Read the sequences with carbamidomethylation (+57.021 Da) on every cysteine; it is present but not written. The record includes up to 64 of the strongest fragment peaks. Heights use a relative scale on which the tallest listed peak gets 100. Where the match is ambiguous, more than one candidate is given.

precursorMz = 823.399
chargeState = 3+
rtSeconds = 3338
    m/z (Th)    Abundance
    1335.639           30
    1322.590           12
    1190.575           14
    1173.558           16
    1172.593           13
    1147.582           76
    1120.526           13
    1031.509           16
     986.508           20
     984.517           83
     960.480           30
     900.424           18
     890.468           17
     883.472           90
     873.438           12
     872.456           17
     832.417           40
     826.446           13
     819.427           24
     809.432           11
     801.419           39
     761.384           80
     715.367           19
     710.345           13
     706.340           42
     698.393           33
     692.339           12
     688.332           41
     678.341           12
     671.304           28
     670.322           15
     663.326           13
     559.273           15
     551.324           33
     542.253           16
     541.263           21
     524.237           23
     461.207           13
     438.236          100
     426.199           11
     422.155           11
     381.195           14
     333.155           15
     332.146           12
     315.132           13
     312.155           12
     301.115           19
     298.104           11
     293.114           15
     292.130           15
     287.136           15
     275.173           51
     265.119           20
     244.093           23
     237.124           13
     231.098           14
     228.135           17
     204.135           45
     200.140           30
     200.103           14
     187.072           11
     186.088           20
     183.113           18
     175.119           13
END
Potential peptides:
#1 QVTETFIANEGMYTGQFIYAGK, almost certain
PTMs: none | Matched intensity: 70% | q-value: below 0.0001 | Measured neutral mass: 2467.175 Da | Stretches of unproven order: Q1-V2, T3-T5, N9-E10, G21-K22
Peak assignments: y4 438.236 | y8 883.472 | y9 984.517 | y10 1147.582 | y3 275.173 | y2 204.135 | b6 706.340 | b6-H2O 688.332 | b7-H2O 801.419 | y6 698.393 | y5 551.324 | a2 200.140 | y12 1335.639 | b7 819.427 | internal-NE 244.093 | b5-H2O 541.263 | internal-YT 265.119 | b9-H2O 986.508 | internal-AN 186.088 | internal-NEG 301.115 | b2 228.135 | b8-H2O 872.456 | b8 890.468 | b5-NH3 542.253 | b11-NH3 1173.558 | internal-TGQ 287.136 | b5 559.273 | internal-YAG 292.130 | internal-GQF 333.155 | internal-TE 231.098 | b11 1190.575 | y7 826.446 | internal-ANE 315.132 | internal-YT-CO 237.124 | b8-NH3 873.438 | internal-TET 332.146 | b3-NH3 312.155 | y7-NH3 809.432 | internal-EG 187.072

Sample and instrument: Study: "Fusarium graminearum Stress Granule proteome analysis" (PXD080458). Sample species: Fusarium graminearum. Experimental condition: extract: stress granule-enriched fraction. Peptides were generated by digestion with trypsin. The data come from Q Exactive.